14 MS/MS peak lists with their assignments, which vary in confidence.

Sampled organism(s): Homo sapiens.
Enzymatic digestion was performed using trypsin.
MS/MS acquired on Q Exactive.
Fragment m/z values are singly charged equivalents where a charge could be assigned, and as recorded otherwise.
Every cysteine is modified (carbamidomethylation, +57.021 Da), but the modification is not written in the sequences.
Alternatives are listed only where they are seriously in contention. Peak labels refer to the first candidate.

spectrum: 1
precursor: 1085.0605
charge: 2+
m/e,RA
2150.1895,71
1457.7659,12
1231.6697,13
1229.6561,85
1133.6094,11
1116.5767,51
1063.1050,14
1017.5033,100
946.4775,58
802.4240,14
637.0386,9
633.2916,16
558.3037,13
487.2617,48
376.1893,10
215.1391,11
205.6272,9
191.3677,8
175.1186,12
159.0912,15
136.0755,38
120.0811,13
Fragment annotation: 175.1186 (y1 +R); 487.2617 (y5); 558.3037 (y6 +A); 802.4240 (y8 +ML); 946.4775 (y10 +GS); 1017.5033 (y11 +A); 1116.5767 (y12 +V); 1229.6561 (y13 +L); 1457.7659 (y15 +DI); 1133.6094 (b10-18); 215.1391 (internal TL); 120.0811 (F immonium); 136.0755 (Y immonium)
Peptide: YADTLFDILVAGSMLAPGGTR with an M+1 precursor (strong, 90%)
Chemical formula: C97H154N24O30S
Backbone bonds with an ion: 9 of 20

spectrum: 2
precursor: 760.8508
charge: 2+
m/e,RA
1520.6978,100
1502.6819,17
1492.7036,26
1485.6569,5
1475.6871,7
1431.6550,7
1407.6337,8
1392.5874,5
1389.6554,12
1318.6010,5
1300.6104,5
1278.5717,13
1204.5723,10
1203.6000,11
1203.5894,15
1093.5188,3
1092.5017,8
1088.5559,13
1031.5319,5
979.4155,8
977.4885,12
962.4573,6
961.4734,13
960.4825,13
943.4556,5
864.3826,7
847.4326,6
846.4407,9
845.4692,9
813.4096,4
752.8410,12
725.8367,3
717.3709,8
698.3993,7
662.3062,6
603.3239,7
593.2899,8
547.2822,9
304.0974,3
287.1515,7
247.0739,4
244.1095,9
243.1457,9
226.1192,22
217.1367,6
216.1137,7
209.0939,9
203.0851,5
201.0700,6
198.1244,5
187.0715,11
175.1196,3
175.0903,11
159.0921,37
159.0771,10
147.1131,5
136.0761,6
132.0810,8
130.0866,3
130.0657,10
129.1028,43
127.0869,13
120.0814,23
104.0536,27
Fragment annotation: nothing assigned
Peptide: unassigned

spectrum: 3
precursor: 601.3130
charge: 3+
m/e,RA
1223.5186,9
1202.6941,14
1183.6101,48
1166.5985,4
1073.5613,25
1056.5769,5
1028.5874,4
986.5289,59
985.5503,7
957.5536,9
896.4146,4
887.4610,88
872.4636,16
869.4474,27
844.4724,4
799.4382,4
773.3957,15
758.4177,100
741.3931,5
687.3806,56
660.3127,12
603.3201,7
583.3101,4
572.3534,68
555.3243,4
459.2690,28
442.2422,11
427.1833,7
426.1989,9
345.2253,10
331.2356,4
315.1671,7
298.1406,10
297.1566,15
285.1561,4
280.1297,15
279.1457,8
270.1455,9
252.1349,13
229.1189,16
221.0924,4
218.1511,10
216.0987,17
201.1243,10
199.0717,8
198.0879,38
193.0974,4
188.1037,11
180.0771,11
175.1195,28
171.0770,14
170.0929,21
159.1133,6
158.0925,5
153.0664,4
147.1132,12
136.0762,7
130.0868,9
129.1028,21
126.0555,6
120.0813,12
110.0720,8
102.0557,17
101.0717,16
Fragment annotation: nothing assigned
Peptide: unknown

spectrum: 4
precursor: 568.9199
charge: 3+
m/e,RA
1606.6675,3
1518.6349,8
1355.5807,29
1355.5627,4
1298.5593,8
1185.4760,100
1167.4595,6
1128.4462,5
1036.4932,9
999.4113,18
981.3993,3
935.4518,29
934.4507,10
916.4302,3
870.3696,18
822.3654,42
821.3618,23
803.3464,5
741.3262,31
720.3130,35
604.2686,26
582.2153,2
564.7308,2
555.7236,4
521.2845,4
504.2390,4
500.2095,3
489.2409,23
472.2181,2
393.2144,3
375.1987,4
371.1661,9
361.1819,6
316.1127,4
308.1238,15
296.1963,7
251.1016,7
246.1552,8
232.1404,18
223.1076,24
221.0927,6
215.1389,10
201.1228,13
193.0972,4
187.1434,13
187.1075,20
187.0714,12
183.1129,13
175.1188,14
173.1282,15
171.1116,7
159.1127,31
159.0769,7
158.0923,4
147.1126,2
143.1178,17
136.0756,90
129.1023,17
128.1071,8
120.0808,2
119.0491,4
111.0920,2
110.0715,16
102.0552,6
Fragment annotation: nothing assigned
Peptide: unassigned

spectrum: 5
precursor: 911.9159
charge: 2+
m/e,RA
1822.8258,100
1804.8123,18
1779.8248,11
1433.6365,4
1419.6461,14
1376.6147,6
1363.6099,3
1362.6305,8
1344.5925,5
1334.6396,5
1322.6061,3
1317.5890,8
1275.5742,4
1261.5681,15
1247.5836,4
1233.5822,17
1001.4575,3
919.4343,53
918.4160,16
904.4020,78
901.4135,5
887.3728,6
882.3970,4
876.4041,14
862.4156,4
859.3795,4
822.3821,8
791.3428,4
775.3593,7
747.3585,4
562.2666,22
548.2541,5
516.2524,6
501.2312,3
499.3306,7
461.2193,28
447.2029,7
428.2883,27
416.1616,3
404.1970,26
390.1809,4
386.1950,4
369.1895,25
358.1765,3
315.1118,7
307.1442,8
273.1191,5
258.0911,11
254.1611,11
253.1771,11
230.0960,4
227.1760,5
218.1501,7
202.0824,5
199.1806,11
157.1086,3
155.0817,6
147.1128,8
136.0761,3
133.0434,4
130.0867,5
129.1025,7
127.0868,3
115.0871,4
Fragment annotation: 919.4343 (y7); 358.1765 (b3 +M(+15.99)LP); 904.4020 (b8); 157.1086 (y1-18); 901.4135 (y7-18); 1822.8258 (p); 133.0434 (C(cam) immonium)
Peptide: M(+15.99)LPDCLSAEGELRCR (weak, 40%); or DREGYAPGTEFHRCK (very weak, 10%)

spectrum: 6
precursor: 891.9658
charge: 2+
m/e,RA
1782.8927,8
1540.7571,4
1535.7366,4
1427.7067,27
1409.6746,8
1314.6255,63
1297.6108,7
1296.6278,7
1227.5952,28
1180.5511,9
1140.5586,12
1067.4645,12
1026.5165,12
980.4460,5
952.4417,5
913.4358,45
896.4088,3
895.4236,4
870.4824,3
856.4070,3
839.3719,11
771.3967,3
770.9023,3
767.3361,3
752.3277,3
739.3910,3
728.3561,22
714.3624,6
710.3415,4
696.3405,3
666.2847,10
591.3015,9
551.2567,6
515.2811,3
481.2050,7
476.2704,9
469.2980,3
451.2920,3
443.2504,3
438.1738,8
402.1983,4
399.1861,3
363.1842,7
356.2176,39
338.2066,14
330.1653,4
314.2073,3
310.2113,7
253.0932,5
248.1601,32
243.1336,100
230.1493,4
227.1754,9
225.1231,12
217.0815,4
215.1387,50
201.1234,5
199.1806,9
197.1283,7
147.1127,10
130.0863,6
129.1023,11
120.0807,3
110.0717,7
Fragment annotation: 147.1127 (y1 +K); 248.1601 (y2 +T); 363.1842 (y3 +D); 476.2704 (y4 +L); 591.3015 (y5 +D); 728.3561 (y6 +H); 856.4070 (y7 +Q); 913.4358 (y8 +G); 1026.5165 (y9 +I); 1140.5586 (y10 +N); 1227.5952 (y11 +S); 1314.6255 (y12 +S); 1427.7067 (y13 +L); 714.3624 (y13^2); 770.9023 (y14^2 +I); 243.1336 (b2 +EL); 356.2176 (b3 +I); 469.2980 (b4 +L); 870.4824 (b8); 129.1023 (y1-18); 130.0863 (y1-17); 230.1493 (y2-18); 710.3415 (y6-18); 895.4236 (y8-18); 896.4088 (y8-17); 1296.6278 (y12-18); 1297.6108 (y12-17); 225.1231 (b2-18); 338.2066 (b3-18); 451.2920 (b4-18); 739.3910 (b7-18); 215.1387 (a2); 199.1806 (internal LI-28); 201.1234 (internal LS); 217.0815 (internal DT); 227.1754 (internal LI); 253.0932 (internal HD); 314.2073 (internal ILS); 330.1653 (internal LDT); 402.1983 (internal LSSN); 438.1738 (internal GQHD); 481.2050 (internal HDLD); 110.0717 (H immonium)
Peptide: ELILSSNIGQHDLDTK (very strong, 99%)
Chemical formula: C76H127N21O28
Precursor mass error: +0.6 ppm
Backbone bonds with an ion: 14 of 15

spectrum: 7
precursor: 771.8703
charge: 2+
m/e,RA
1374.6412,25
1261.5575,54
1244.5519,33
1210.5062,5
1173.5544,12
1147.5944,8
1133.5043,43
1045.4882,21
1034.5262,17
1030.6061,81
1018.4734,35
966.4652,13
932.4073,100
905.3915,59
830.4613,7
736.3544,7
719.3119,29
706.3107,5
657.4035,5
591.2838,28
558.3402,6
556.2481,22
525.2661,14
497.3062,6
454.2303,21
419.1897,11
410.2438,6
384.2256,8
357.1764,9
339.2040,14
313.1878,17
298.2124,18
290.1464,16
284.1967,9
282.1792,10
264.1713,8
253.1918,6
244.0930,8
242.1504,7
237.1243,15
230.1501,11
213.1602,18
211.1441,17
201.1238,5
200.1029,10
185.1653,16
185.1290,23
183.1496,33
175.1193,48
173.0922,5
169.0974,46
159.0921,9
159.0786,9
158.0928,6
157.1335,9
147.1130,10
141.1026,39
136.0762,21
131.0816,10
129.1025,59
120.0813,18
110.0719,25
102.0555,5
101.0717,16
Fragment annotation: 175.1193 (y1 +R); 290.1464 (y2 +D); 419.1897 (y3 +E); 556.2481 (y4 +H); 719.3119 (y5 +Y); 905.3915 (y6 +W); 1018.4734 (y7 +I); 1133.5043 (y8 +D); 1261.5575 (y9 +Q); 1374.6412 (y10 +I); 736.3544 (y11^2 +P); 169.0974 (b2 +AP); 282.1792 (b3 +I); 410.2438 (b4 +Q); 525.2661 (b5 +D); 158.0928 (y1-17); 264.1713 (b3-18); 141.1026 (a2); 183.1496 (internal PI-28); 211.1441 (internal PI); 242.1504 (internal IQ); 244.0930 (internal QD); 339.2040 (internal PIQ); 357.1764 (internal IQD); 454.2303 (internal PIQD); 101.0717 (Q immonium); 102.0555 (E immonium); 110.0719 (H immonium); 136.0762 (Y immonium); 159.0921 (W immonium)
Peptide: APIQDIWYHEDR (very strong, 99%)
Chemical formula: C70H99N19O21
Precursor mass error: -0.2 ppm
Backbone bonds with an ion: 11 of 11

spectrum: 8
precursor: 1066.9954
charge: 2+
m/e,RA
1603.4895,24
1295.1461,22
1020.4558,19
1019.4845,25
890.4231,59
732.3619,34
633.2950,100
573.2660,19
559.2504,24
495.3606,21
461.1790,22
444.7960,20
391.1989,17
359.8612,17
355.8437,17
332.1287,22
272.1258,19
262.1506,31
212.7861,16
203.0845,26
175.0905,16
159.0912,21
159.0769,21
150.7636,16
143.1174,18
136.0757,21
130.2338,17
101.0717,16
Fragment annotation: nothing assigned
Peptide: unassigned

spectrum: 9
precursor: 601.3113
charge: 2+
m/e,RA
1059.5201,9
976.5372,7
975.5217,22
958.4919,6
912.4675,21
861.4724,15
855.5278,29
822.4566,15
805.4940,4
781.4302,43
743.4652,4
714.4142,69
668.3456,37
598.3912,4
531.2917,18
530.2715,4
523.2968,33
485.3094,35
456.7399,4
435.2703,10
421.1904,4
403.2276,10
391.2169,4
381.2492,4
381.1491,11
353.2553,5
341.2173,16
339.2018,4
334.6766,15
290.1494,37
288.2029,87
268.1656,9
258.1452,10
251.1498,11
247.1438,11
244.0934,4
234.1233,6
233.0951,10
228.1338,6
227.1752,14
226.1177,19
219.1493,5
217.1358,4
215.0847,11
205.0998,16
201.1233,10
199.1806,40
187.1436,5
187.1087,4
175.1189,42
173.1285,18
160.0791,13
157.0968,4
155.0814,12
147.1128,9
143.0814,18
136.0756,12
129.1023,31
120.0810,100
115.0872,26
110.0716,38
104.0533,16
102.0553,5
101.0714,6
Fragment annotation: nothing assigned
Peptide: no confident match

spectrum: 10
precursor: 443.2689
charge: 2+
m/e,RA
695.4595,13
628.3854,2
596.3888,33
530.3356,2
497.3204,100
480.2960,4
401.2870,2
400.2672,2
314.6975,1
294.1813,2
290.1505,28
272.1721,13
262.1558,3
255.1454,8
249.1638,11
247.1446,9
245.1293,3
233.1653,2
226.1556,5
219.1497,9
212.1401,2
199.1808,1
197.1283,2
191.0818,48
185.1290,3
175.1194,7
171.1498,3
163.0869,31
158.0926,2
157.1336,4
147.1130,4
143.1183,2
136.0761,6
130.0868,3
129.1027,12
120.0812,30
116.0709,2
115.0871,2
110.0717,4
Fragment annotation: nothing assigned
Peptide: unidentified

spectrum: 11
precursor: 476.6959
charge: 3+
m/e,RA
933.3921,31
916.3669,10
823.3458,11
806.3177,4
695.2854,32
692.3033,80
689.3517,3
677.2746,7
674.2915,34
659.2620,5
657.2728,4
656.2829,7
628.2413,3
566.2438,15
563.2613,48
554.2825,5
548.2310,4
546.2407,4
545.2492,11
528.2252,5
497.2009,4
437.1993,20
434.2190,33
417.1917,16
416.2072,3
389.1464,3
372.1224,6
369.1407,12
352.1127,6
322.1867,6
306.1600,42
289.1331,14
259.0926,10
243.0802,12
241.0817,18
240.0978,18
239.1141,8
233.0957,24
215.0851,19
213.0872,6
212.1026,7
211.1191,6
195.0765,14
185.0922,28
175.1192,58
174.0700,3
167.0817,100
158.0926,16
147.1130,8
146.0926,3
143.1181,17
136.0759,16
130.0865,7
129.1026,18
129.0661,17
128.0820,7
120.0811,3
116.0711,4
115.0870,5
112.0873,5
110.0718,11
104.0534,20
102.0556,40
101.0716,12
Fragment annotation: nothing assigned
Peptide: not identified

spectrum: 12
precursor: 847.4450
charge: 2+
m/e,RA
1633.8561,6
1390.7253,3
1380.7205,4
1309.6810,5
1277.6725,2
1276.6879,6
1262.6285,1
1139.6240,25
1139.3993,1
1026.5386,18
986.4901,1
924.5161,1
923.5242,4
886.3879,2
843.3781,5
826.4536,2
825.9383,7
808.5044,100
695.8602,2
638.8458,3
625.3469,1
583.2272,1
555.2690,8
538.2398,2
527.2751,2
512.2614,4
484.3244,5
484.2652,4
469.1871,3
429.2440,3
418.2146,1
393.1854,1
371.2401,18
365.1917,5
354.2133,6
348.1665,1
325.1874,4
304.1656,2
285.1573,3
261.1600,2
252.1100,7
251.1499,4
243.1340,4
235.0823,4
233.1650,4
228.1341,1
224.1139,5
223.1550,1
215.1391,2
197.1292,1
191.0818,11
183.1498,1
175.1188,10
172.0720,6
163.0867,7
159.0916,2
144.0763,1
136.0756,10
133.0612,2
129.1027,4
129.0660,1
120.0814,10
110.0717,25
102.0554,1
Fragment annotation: 175.1188 (y1 +R); 304.1656 (y2 +E); 371.2401 (b3 +TRL); 1276.6879 (b11); 638.8458 (b11^2); 1390.7253 (b12 +N); 695.8602 (b12^2); 354.2133 (b3-17); 102.0554 (E immonium)
Peptide: TRLSM(+15.99)ASRMLINER (very weak, 20%); or TRLSMASRM(+15.99)LINER (very weak, 20%)

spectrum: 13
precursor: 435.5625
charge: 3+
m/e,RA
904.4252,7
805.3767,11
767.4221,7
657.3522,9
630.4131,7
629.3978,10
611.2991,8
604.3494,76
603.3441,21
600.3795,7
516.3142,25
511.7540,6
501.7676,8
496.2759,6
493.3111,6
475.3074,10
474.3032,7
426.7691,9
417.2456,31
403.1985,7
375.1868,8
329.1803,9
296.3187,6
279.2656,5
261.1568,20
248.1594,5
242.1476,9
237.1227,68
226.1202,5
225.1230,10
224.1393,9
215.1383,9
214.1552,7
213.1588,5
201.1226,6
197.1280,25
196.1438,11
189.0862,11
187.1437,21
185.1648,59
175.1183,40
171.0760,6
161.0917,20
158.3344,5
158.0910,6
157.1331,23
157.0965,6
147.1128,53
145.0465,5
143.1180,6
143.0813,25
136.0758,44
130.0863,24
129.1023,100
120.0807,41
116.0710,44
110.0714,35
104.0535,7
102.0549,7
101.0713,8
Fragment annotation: nothing assigned
Peptide: no reliable match

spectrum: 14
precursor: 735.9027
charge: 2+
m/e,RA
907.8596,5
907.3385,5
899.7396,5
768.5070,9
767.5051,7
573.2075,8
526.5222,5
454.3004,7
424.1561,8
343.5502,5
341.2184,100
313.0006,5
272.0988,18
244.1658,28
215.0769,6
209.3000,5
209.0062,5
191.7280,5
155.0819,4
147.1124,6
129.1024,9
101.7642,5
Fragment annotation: 147.1124 (y1 +K); 244.1658 (y2 +P); 341.2184 (y3 +P); 454.3004 (y4 +L); 155.0819 (b2 +GP); 129.1024 (y1-18)
Peptide: GPEPTFKPYLPPK (strong, 90%)
Chemical formula: C72H107N15O18
Precursor mass error: -0.7 ppm
Backbone bonds with an ion: 5 of 12